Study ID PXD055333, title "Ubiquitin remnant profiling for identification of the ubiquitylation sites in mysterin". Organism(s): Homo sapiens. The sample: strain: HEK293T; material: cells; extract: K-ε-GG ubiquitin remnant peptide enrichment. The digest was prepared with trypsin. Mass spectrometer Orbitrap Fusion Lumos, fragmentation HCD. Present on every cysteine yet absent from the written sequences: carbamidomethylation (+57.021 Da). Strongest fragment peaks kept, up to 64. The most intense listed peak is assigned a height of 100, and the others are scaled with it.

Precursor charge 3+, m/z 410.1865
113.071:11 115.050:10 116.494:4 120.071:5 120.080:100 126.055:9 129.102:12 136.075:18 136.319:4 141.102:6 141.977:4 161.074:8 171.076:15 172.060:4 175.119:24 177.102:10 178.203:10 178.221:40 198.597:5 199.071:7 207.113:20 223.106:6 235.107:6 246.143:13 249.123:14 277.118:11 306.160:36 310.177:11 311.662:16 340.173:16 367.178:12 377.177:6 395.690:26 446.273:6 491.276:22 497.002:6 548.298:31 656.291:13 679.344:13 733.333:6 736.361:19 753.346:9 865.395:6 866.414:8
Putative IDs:
- ESFEGMK[GG]MR | 99%
PTMs: a diglycine remnant of ubiquitin on K7; Calculated mass: 1227.5376 Da; Precursor mass error: +0.0 ppm; Intensity explained: 39%; Bonds covered: 6 of 8; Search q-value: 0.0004; Protein's organism: Homo sapiens; Neutral mass: 1227.538 Da; Residues whose order the peaks leave open: E1-F3
Peak labels:
F immonium	120.080
y1	175.119
b2-18	199.071
y2	306.160
y4^2	340.173
y3	548.298
y4	679.344
y5	736.361
y6	865.395